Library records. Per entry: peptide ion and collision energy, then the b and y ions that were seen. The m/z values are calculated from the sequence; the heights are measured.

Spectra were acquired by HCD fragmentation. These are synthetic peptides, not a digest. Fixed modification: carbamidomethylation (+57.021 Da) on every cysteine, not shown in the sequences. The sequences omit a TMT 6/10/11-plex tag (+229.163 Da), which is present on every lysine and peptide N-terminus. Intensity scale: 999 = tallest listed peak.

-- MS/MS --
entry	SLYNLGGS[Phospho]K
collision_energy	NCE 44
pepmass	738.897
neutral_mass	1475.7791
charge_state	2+
317.202=999 <b1>
376.276=360 <y1>
430.286=639 <b2>
593.350=330 <b3>
707.393=470 <b4>
820.477=100 <b5>
877.498=60 <b6>

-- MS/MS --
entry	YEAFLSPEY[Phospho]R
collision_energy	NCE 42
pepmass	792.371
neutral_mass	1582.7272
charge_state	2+
175.119=759 <y1>
393.234=559 <b1>
418.149=999 <y2>
522.276=909 <b2>
593.313=909 <b3>
644.244=360 <y4>
731.276=210 <y5>
740.382=769 <b4>
844.360=120 <y6>
853.466=280 <b5>
940.498=180 <b6>
991.428=100 <y7>
1062.466=140 <y8>
1166.593=30 <b8>
1191.508=30 <y9>

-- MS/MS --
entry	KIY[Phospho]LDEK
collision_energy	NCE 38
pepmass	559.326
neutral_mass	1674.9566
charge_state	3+
294.218=539 <b1++>
350.760=430 <b2++>
376.276=529 <y1>
472.275=460 <b3++>
505.318=979 <y2>
528.817=110 <b4++>
586.330=999 <b5++>
587.428=130 <b1>
620.345=380 <y3>
650.851=220 <b6++>
700.512=40 <b2>
733.429=280 <y4>
943.542=30 <b3>
976.459=140 <y5>
1089.543=160 <y6>
1171.653=60 <b5>

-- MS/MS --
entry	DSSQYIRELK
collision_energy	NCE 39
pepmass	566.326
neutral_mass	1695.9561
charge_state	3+
245.184=20 <y2++>
345.197=559 <b1>
376.276=949 <y1>
387.755=80 <y4++>
432.229=180 <b2>
444.297=60 <y5++>
489.360=619 <y2>
519.261=300 <b3>
525.829=80 <y6++>
540.288=290 <b7++>
589.858=50 <y7++>
604.809=160 <b8++>
618.402=549 <y3>
633.374=100 <y8++>
647.320=999 <b4>
661.351=100 <b9++>
676.890=789 <y9++>
774.503=30 <y4>
810.383=609 <b5>
923.467=120 <b6>

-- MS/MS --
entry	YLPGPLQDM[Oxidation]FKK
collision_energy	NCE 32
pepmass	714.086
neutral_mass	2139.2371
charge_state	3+
376.276=166 <y1>
393.234=583 <b1>
506.318=999 <b2>
514.322=416 <y4++>
660.392=166 <b4>
740.934=83 <y8++>
817.971=916 <y10++>
874.513=166 <y11++>
1113.614=250 <b8>

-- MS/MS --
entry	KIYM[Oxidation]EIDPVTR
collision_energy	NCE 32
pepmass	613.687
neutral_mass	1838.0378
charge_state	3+
175.119=90 <y1>
294.218=40 <b1++>
350.760=70 <b2++>
432.291=90 <b3++>
472.288=999 <y4>
505.809=20 <b4++>
570.330=60 <b5++>
587.315=20 <y5>
587.428=10 <b1>
626.872=30 <b6++>
684.386=779 <b7++>
700.399=30 <y6>
732.912=20 <b8++>
782.446=30 <b9++>
829.441=20 <y7>
832.970=20 <b10++>
976.477=10 <y8>
1139.540=10 <y9>

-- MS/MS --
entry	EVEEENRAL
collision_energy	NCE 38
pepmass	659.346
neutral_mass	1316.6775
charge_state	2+
132.102=120 <y1>
203.139=180 <y2>
359.213=739 <b1>
458.281=500 <b2>
473.283=949 <y4>
558.280=999 <b7++>
587.324=719 <b3>
593.799=180 <b8++>
602.326=460 <y5>
716.366=769 <b4>
731.368=320 <y6>
845.409=789 <b5>
860.411=230 <y7>
959.452=669 <b6>